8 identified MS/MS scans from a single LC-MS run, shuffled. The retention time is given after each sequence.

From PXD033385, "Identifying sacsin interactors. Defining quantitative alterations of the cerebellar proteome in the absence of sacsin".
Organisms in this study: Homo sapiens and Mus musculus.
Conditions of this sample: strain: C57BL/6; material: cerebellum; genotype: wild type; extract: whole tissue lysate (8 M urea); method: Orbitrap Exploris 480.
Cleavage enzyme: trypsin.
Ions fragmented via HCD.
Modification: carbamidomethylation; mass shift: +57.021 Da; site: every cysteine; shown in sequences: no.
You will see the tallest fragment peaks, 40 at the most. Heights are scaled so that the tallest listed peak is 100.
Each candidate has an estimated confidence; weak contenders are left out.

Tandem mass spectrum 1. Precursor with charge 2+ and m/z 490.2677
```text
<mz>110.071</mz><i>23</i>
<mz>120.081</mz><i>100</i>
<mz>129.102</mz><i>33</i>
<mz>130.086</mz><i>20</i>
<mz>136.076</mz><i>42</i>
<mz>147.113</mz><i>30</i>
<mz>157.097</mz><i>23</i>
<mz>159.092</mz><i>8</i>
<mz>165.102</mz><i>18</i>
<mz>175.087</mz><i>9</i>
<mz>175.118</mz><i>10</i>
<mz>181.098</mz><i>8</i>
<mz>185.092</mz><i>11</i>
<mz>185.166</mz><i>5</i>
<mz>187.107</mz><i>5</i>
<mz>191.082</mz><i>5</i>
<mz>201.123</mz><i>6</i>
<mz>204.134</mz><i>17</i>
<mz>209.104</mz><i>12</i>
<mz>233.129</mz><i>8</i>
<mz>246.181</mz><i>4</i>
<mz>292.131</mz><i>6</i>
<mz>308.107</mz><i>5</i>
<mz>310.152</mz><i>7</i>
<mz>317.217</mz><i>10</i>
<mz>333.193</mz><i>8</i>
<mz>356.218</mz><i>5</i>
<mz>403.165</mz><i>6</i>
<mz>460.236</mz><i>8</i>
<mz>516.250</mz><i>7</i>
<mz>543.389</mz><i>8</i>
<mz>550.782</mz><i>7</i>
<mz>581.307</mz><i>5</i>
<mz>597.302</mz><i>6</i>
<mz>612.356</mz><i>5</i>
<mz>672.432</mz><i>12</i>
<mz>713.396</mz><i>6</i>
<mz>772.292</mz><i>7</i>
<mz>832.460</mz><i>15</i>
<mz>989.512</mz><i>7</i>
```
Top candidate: FCELLIGK
Reliability: 99%
Peak assignments:
120.081: immonium F
129.102: y1-H2O
147.113: y1
130.086: y1-NH3
204.134: y2
832.460: y7
672.432: y6
317.217: y3
543.389: y5
516.250: CELL internal
403.165: CEL internal
356.218: ELL internal
308.107: b2
187.107: y2-NH3
Retention time: 46.7 min

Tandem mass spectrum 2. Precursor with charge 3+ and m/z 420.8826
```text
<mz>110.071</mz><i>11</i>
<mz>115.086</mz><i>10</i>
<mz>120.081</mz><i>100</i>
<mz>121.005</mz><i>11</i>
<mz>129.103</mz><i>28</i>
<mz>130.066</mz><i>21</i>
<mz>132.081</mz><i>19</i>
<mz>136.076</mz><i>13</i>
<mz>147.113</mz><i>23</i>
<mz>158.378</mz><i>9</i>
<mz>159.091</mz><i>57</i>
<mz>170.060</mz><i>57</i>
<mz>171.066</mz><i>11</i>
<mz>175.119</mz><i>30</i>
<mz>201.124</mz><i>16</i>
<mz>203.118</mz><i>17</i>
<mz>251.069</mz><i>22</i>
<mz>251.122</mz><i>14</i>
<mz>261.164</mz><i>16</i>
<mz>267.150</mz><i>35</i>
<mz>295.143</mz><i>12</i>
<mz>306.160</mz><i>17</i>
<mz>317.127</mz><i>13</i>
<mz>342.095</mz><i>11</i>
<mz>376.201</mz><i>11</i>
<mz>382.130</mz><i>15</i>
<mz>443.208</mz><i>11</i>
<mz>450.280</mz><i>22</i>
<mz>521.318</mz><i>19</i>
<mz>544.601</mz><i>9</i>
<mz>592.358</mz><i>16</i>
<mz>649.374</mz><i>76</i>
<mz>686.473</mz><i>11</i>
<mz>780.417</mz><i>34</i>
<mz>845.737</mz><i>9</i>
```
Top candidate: WFFMGAAFRK
Reliability: 99%
Peak assignments:
120.081: immonium F
649.374: y6
159.091: immonium W
267.150: FF-CO internal
780.417: y7
129.103: y1-H2O
147.113: y1
450.280: y3
521.318: y4
306.160: a2
592.358: y5
261.164: y4 2+
295.143: FF internal
Retention time: 61.2 min

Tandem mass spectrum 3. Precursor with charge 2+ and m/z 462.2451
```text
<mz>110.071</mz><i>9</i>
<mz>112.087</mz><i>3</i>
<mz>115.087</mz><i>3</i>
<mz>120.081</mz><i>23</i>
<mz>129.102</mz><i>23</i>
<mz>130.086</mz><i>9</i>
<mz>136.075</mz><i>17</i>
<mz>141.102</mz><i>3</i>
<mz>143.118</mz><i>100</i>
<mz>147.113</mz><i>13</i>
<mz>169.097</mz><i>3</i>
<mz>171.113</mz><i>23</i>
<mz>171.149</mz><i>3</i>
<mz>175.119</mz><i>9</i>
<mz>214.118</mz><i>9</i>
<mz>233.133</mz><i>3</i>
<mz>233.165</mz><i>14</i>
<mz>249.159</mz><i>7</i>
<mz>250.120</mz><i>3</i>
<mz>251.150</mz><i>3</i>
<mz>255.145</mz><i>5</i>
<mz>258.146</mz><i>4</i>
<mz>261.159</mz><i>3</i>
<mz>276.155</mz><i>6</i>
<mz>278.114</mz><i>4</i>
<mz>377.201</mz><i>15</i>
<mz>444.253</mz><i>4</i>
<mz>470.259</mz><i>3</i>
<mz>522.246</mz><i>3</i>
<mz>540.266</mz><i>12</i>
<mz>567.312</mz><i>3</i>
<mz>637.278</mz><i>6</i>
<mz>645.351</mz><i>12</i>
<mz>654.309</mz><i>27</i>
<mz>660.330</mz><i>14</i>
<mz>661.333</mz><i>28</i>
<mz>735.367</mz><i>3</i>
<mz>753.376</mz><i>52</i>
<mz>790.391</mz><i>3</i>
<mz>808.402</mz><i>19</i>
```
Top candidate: GIVNYTEK
Reliability: 99%
Peak assignments:
143.118: a2
753.376: y6
654.309: y5
171.113: b2
129.102: y1-H2O
136.075: immonium Y
377.201: y3
147.113: y1
540.266: y4
214.118: VN internal
130.086: y1-NH3
276.155: y2
637.278: y5-NH3
278.114: NY internal
258.146: y2-H2O
735.367: y6-H2O
250.120: NY-CO internal
Retention time: 23.7 min

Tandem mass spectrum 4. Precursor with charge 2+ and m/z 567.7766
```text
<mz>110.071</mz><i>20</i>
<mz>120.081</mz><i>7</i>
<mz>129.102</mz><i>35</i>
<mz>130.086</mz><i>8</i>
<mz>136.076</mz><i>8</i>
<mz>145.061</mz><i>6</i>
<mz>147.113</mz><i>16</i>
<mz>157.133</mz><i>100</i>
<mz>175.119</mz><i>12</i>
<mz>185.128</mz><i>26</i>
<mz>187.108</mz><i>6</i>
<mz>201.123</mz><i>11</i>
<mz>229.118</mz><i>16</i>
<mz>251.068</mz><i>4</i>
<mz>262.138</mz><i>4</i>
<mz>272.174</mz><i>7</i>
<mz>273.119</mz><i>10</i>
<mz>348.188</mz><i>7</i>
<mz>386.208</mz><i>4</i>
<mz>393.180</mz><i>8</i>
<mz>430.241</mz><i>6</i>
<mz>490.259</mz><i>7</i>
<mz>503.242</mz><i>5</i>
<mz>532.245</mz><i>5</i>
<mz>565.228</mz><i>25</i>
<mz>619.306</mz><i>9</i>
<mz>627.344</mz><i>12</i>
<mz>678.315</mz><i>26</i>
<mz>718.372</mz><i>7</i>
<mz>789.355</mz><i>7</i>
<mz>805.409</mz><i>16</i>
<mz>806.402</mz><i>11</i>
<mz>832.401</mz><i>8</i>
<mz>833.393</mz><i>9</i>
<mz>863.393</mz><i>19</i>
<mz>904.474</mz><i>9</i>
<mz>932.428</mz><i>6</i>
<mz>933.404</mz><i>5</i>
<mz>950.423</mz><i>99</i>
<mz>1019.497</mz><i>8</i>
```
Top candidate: AISGQLGDMDK
Reliability: 99%
Peak assignments:
157.133: a2
950.423: y9
129.102: y1-H2O
678.315: y6
185.128: b2
565.228: y5
863.393: y8
147.113: y1
627.344: b7
201.123: IS internal
273.119: SGQ internal
393.180: y3
130.086: y1-NH3
145.061: SG internal
933.404: y9-NH3
262.138: y2
Probable second peptide in the scan: IDVSVEAASGGK, 2+, precursor 566.79. Ions: b2 229.118, y4 348.188, y6 490.259, y7 619.306, y8 718.372, y9 805.409, y10 904.474, y11 1019.497
Retention time: 29.2 min

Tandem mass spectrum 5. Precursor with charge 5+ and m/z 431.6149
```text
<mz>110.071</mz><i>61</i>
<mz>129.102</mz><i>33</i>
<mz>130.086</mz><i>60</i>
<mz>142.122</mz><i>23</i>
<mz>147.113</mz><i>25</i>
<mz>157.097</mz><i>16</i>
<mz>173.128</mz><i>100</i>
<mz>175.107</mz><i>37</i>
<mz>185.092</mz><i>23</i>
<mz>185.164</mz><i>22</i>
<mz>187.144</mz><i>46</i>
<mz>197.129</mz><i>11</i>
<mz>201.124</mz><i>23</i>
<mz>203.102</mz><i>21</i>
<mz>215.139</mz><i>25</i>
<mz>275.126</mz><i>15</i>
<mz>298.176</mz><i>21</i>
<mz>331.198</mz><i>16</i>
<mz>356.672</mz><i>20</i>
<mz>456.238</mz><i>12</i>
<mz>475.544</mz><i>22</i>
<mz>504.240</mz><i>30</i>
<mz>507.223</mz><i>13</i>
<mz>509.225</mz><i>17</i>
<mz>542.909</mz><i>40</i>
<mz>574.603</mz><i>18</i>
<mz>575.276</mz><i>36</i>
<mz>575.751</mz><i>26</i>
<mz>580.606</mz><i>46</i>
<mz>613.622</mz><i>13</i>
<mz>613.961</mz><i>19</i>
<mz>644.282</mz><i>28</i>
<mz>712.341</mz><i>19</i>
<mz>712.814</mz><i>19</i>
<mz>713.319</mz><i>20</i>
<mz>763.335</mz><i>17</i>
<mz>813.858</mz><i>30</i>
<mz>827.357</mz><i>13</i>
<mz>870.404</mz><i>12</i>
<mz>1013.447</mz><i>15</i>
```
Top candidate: LTTVLTTHHHWDHAGGNEK
Reliability: 99%
Peak assignments:
173.128: TV-CO internal
110.071: immonium H
130.086: y1-NH3
580.606: y15 3+
187.144: a2
542.909: y14 3+
175.107: TT-CO internal
575.276: y6
129.102: y1-H2O
504.240: y5
813.858: y14 2+
644.282: y11 2+
575.751: y10 2+
147.113: y1
215.139: b2
185.092: TT-H2O internal
201.124: TV internal
475.544: y12 3+
298.176: b3-H2O
203.102: TT internal
713.319: y12 2+ 13C
356.672: y7 2+
712.814: y12 2+
712.341: y7
613.961: y16 3+ 13C
509.225: y13 3+
763.335: y13 2+
275.126: HH internal
1013.447: y9
507.223: y9 2+
613.622: y16 3+
827.357: y8
870.404: y15 2+
197.129: b2-H2O
Retention time: 22.2 min

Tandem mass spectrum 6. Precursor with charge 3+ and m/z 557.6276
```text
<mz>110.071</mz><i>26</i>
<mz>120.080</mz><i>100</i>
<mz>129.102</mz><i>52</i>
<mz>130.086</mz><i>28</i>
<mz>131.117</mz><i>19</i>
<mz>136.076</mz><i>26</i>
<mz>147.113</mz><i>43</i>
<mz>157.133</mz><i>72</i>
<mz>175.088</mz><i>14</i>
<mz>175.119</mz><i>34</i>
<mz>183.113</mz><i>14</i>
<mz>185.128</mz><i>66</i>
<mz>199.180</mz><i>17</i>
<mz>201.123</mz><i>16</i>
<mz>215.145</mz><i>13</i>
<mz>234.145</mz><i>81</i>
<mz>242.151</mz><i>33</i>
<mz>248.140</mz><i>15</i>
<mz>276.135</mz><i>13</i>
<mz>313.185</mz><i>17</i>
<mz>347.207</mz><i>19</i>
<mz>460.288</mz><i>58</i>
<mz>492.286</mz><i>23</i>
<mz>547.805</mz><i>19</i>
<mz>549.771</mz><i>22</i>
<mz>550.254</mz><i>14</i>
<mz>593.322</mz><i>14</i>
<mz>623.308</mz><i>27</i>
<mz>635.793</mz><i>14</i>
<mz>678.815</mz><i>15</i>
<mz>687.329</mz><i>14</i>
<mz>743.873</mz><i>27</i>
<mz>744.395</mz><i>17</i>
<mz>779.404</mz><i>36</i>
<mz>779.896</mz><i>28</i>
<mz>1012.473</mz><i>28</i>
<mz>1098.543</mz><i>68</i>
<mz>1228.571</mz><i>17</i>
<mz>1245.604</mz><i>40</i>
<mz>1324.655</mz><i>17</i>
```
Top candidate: IALQFPYRFWDSK
Reliability: 99%
Peak assignments:
120.080: immonium F
234.145: y2
157.133: a2
1098.543: y8
185.128: b2
129.102: y1-H2O
147.113: y1
1245.604: y9
779.404: y12 2+
242.151: LQ internal
130.086: y1-NH3
743.873: y11 2+
623.308: y9 2+
136.076: immonium Y
549.771: y8 2+
1228.571: y9-NH3
313.185: ALQ internal
678.815: y10-NH3 2+
248.140: QF-CO internal
175.088: y3 2+
687.329: y10 2+
276.135: QF internal
Retention time: 69.8 min

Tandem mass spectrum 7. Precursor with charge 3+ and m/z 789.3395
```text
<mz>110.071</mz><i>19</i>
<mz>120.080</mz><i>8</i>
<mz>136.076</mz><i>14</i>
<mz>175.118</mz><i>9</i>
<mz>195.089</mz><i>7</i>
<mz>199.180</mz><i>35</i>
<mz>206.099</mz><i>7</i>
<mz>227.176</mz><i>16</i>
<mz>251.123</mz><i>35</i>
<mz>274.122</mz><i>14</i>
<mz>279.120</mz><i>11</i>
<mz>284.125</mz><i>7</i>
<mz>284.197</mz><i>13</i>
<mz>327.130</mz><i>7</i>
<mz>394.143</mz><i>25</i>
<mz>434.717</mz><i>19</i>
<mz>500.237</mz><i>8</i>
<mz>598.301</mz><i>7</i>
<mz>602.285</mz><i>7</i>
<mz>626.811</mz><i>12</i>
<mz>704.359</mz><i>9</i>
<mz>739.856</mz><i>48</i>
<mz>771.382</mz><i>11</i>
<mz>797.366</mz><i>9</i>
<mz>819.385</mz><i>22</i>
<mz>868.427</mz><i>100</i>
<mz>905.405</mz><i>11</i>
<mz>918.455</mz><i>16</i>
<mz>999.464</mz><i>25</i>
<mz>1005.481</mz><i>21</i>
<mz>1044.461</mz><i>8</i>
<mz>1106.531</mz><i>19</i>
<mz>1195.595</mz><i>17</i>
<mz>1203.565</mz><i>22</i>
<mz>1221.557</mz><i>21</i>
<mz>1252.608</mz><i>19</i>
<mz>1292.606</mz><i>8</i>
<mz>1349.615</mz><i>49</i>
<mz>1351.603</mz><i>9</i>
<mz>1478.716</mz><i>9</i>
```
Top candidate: MFDYTDDPEGPVMPGSHSVER
Reliability: 99%
Peak assignments:
868.427: y8
739.856: y14 2+
251.123: a2
394.143: b3
999.464: y9
1252.608: y12
110.071: immonium H
434.717: y8 2+
1195.595: y11
136.076: immonium Y
626.811: y12 2+
279.120: b2
771.382: y7
905.405: y17 2+
1478.716: y14
175.118: y1
797.366: y15 2+
120.080: immonium F
500.237: y9 2+
1044.461: y19 2+
284.125: PEG internal
598.301: y11 2+
Probable second peptide in the scan: ILGADTSVDLEETGR, 2+, precursor 788.40. Ions: b2 227.176, b3 284.197, y6 704.359, y7 819.385, y8 918.455, y9 1005.481, y10 1106.531, y11 1221.557, y13 1349.615
Retention time: 47.6 min

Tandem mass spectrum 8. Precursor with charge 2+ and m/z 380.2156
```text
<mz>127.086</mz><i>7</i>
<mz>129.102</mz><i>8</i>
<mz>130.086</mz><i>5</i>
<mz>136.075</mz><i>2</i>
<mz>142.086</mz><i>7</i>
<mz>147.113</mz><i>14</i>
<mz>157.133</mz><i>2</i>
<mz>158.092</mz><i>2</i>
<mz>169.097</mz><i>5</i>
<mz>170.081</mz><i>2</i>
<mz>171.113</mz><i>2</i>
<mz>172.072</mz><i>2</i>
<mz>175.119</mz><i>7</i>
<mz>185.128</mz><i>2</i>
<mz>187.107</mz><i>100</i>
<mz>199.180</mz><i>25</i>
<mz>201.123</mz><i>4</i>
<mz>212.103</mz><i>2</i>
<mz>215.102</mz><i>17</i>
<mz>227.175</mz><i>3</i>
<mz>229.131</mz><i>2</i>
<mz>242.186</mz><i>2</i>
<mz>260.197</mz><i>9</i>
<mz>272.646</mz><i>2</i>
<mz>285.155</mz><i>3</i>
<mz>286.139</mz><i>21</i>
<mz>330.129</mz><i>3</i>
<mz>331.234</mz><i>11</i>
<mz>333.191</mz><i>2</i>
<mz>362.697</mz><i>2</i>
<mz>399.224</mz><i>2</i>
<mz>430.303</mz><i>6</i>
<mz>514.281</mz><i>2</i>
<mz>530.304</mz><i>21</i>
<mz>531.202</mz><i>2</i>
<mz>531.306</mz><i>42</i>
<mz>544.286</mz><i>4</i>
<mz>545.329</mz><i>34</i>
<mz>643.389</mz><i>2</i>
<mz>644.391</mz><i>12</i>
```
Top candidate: DVDVALK
Reliability: 99%
Peak assignments:
187.107: a2
545.329: y5
286.139: DVA internal
215.102: b2
147.113: y1
644.391: y6
331.234: y3
260.197: y2
129.102: y1-H2O
430.303: y4
130.086: y1-NH3
330.129: b3
157.133: AL-CO internal
242.186: y2-H2O
399.224: DVAL internal
185.128: AL internal
171.113: VA internal
Retention time: 26.7 min